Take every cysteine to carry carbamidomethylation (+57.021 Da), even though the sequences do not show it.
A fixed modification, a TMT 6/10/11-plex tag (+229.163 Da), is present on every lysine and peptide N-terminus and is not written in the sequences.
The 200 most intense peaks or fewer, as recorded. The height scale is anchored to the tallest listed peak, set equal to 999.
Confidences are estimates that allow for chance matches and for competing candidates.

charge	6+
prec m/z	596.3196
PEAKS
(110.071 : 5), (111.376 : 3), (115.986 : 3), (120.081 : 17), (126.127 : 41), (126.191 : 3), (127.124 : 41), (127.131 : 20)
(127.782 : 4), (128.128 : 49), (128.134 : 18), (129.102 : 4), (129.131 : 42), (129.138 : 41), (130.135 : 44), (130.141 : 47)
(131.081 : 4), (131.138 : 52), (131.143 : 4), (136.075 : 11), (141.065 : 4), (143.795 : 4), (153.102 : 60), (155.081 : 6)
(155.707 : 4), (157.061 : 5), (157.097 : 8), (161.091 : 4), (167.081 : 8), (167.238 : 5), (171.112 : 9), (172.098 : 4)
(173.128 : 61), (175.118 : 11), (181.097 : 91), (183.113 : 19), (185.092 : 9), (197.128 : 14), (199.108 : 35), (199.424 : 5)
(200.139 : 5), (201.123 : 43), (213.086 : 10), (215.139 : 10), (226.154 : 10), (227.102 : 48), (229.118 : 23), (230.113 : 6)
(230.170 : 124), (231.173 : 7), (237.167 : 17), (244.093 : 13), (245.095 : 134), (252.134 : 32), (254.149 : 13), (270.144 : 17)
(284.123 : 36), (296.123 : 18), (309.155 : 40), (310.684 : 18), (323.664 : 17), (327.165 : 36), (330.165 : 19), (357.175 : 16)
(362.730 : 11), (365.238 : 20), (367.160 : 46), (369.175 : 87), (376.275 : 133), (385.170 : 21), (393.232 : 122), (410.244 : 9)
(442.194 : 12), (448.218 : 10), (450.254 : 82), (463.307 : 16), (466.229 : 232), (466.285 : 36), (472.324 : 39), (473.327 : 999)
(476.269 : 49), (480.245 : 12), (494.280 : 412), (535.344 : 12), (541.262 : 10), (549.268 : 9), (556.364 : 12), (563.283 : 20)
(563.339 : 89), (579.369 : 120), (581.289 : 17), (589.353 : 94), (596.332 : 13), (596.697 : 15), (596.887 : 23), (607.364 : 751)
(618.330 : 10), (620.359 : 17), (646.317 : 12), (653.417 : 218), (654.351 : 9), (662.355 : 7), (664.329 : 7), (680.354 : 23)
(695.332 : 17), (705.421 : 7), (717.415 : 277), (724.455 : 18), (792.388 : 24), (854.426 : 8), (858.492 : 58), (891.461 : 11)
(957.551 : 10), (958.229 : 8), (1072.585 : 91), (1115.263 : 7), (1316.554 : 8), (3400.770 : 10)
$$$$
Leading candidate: YTLPPGVDPTQVSSSLSPEGTLTVEAPM(ox)PK
Probability: 0.90
Error: +0.1 ppm
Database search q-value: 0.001
Protein: Heat shock protein beta-1 (HSPB1, P04792)
Taxon: Homo sapiens
Residues the ladder does not order: P4-G6, P9-A26
Identified fragments: 126.127: tag reporter | 127.124: tag reporter | 127.131: tag reporter | 128.128: tag reporter | 128.134: tag reporter | 129.102: int GV-CO | 129.131: tag reporter | 129.138: tag reporter | 130.135: tag reporter | 130.141: tag reporter | 131.138: tag reporter | 131.143: tag reporter | 136.075: imm(Y) | 155.081: int PG | 157.097: int GV | 167.081: int SP-H2O | 171.112: int PT-CO | 173.128: int SL-CO | 181.097: int PT-H2O | 183.113: int SL-H2O | 185.092: int SP | 197.128: int TL-H2O | 199.108: int PT | 201.123: int SL | 213.086: int DP | 215.139: int TL | 227.102: int PE | 229.118: int VE | 230.113: int TQ | 230.170: cleaved tag | 231.173: cleaved tag M+1 | 237.167: y2²⁺ | 245.095: int PM(ox) | 252.134: int PPG | 254.149: int PGV | 284.123: int PEG | 309.155: int PTQ-H2O | 310.684: y3²⁺ | 327.165: int PTQ | 330.165: int TVE | 365.238: a1 | 369.175: int PGVD | 376.275: y1 | 385.170: int PEGT | 393.232: b1 | 442.194: int DPTQ | 466.229: int PPGVD | 466.285: a2 | 473.327: y2 | 476.269: b2-H2O | 494.280: b2 | 556.364: y3-CH4SO | 563.283: int PPGVDP | 579.369: a3 | 589.353: b3-H2O | 607.364: b3 | 620.359: y3 | 653.417: y4-CH4SO | 717.415: y4 | 724.455: y5-CH4SO | 858.492: b6 | 957.551: b7 | 1072.585: b8

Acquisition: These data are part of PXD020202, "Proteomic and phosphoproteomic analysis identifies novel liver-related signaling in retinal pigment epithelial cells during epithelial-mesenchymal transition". Taxon: Homo sapiens. Recorded for this sample: strain: hiPSC-derived retinal pigment epithelium (from IMR-90 fibroblast iPSCs); material: cells. Protease: trypsin. MS used: Q Exactive. Fragment peaks have been charge-reduced to 1+ wherever their charge could be determined.